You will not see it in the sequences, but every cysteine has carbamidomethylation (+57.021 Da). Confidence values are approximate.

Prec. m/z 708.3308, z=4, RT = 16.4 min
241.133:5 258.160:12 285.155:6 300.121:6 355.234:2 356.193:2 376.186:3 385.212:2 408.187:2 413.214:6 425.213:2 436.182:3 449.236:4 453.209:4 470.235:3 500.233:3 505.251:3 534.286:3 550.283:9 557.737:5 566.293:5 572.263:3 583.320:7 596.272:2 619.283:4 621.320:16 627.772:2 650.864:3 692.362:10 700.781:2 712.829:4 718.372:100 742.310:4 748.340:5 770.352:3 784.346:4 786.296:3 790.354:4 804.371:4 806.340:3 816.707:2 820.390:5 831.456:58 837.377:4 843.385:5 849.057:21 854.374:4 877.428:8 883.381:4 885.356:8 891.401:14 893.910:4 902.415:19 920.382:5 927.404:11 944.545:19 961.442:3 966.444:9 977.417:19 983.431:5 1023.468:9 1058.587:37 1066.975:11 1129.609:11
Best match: no peptide assigned

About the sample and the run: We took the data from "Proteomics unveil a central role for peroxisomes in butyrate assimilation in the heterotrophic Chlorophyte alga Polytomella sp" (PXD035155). Sample origin: Polytomella sp. SAG 198.80. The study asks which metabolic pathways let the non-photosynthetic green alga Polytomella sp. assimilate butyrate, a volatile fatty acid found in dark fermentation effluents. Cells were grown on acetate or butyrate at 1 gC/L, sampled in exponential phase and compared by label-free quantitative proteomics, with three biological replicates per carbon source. Sample details: strain: SAG 198.80; material: cells; medium: HBP medium with butyrate (1 gC/L); time: exponential growth phase. The digesting enzyme was trypsin. Spectrometer: Q Exactive HF.